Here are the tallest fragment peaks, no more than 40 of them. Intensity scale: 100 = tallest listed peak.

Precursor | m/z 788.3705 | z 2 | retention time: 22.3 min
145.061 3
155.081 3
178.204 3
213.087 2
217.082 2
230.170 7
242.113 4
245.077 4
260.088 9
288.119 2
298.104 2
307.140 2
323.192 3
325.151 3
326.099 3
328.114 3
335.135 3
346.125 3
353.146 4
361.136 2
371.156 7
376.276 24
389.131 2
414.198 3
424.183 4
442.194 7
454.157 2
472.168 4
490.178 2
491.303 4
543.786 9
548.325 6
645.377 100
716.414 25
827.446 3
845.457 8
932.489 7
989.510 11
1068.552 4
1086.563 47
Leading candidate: SGDETPGSEAPGDK(+229.16) (very strong, 99%)
Molecular formula: C61[13C]4H103N16[15N]O28; Bond coverage: 12 of 13; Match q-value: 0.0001; Neutral mass: 1574.726 Da
Fragment ions: {"b2": 145.06, "internal PG": 155.08, "internal SE": 217.08, "tag ion": 230.17, "internal PGS": 242.11, "internal DE": 245.08, "b3": 260.09, "internal SEA": 288.12, "internal DET-H2O": 328.11, "internal DET": 346.13, "a4": 361.14, "internal PGSE": 371.16, "y1": 376.28, "b4": 389.13, "internal PGSEA": 442.19, "b5-H2O": 472.17, "b5": 490.18, "y2": 491.30, "y9²⁺": 543.79, "y3": 548.33, "y4": 645.38, "y5": 716.41, "y6-H2O": 827.45, "y6": 845.46, "y7": 932.49, "y8": 989.51, "y9-H2O": 1068.55, "y9": 1086.56}

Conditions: The analysed material came from Mus musculus. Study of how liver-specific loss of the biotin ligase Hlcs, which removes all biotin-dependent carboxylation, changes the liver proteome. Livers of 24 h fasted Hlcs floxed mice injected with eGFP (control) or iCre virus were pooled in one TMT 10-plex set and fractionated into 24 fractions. Conditions of this sample: run type: fraction series; material: liver; genotype: Hlcs floxed; time: 24 h fasted; tmt mix: eGFP-injected control and iCre-injected Hlcs liver knockout; fraction: 9. Digestion protease: trypsin. Measured on Orbitrap Fusion Lumos (HCD).